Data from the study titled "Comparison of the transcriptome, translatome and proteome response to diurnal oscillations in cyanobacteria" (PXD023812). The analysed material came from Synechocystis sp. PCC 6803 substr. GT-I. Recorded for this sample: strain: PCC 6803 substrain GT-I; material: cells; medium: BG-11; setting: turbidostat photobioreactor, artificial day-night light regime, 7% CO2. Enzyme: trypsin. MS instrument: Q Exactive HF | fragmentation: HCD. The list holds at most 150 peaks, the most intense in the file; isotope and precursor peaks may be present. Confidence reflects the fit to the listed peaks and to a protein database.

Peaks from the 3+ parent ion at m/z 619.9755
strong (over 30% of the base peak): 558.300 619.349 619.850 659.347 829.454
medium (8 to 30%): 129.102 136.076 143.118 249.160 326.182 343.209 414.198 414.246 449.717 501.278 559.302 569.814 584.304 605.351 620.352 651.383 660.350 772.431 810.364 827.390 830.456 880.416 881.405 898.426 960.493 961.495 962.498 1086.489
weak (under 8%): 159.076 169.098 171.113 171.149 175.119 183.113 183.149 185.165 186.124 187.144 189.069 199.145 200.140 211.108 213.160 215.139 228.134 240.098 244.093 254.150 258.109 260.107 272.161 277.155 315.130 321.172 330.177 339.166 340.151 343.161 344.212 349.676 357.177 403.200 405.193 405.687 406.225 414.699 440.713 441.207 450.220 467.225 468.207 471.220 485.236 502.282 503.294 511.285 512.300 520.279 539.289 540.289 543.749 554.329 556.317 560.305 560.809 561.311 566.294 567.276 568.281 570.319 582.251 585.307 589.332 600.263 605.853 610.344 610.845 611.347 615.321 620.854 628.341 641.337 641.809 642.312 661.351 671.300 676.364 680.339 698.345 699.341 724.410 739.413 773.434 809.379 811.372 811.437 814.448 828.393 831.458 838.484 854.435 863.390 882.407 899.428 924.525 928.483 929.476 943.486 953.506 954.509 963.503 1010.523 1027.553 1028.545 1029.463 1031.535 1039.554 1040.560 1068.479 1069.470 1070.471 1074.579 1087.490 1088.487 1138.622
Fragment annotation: internal-GI-CO at 143.118; internal-TG at 159.076; internal-AP at 169.098; internal-GI at 171.113; y1 at 175.119; internal-IT-CO at 187.144; internal-MG at 189.069; a2 at 200.140; b2-NH3 at 211.108; internal-IT at 215.139; b2 at 228.134; internal-EQ-H2O at 240.098; internal-NE at 244.093; internal-GIT-H2O at 254.150; internal-EQ at 258.109; internal-AMG at 260.107; internal-GIT at 272.161; internal-NEA at 315.130; y7-H2O++ at 321.172; y3-NH3 at 326.182; y7++ at 330.177; b3-H2O at 339.166; b3-NH3 at 340.151; internal-VNE at 343.161; y3 at 343.209; y3 iso1 at 344.212; b3 at 357.177; internal-MGIT at 403.200; y9-H2O++ at 406.225; internal-VNEA at 414.198; y4 at 414.246; b4-H2O at 467.225; b4-NH3 at 468.207; internal-EQVN at 471.220; b4 at 485.236; y5 at 501.278; y5 iso1 at 502.282; y6-H2O at 540.289; y6 at 558.300; y6 iso1 at 559.302; y6 iso2 at 560.305; b5-H2O at 566.294; b5-NH3 at 567.276; b5-NH3 iso1 at 568.281; b5 at 584.304; b5 iso1 at 585.307; y7-H2O at 641.337; y7 at 659.347; y7 iso1 at 660.350; y7 iso2 at 661.351; b6-H2O at 680.339; b6 at 698.345; y8 at 772.431; y8 iso1 at 773.434; b7-H2O at 809.379; b7-NH3 at 810.364; b7-NH3 iso1 at 811.372; y9-H2O at 811.437; b7 at 827.390; b7 iso1 at 828.393; y9 at 829.454; y9 iso1 at 830.456; y9 iso2 at 831.458; b8-H2O at 880.416; b8-NH3 at 881.405; b8-NH3 iso1 at 882.407; b8 at 898.426; b8 iso1 at 899.428; y10 at 960.493; b9 at 1029.463; y11 at 1031.535; b10-H2O at 1068.479; b10-NH3 at 1069.470; b10-NH3 iso1 at 1070.471; b10 at 1086.489; b10 iso1 at 1087.490; b10 iso2 at 1088.487
Top candidate: QVEQVNEAMGITGSAPAR
Est. probability: 99%
Other candidates: none found
PTMs: none
Elemental formula: C76H128N24O28S
Theoretical neutral mass: 1856.9051 Da
Matched intensity: 61%
Protein's organism: Synechocystis sp.
Probably co-isolated: LVVDYPPPAAAK (2+), giving b2 at 213.160; y6 at 554.329; y7 at 651.383; y8 at 814.448; y9 at 929.476; y10 at 1028.545